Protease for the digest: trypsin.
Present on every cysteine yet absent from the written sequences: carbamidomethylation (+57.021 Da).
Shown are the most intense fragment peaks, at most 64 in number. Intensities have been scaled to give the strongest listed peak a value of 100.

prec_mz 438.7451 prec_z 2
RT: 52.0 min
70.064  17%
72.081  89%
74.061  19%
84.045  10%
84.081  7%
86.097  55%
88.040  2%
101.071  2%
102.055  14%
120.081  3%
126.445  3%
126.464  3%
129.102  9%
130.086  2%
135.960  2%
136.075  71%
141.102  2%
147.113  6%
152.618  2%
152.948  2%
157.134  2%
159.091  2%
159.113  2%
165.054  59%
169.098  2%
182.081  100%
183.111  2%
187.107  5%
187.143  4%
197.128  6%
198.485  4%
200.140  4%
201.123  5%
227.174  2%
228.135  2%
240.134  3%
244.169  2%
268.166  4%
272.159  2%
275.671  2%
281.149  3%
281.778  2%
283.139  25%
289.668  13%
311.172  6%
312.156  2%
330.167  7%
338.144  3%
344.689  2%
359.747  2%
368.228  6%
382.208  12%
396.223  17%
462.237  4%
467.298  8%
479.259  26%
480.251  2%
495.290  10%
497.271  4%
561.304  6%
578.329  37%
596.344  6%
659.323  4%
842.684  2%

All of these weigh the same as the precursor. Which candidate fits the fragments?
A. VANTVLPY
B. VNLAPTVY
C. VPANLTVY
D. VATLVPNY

C
The number of matched b and y ions is 1 for A, 5 for B, 7 for C and 2 for D.

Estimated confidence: 0.98
What each peak is:
* 182.08 = y1
* 72.08 = imm. V
* 136.08 = imm. Y
* 86.10 = imm. L/I
* 578.33 = b6-H2O
* 283.14 = internal PAN
* 74.06 = imm. T
* 70.06 = imm. P
* 396.22 = internal PANL
* 382.21 = b4
* 495.29 = b5
* 467.30 = a5
* 596.34 = b6
* 197.13 = b2
* 201.12 = internal TV
* 200.14 = internal NL-CO
* 497.27 = internal PANLT
* 268.17 = b3
* 281.15 = y2
* 169.10 = internal PA
* 228.14 = internal NL
* 141.10 = internal PA-CO
* 183.11 = internal TV-H2O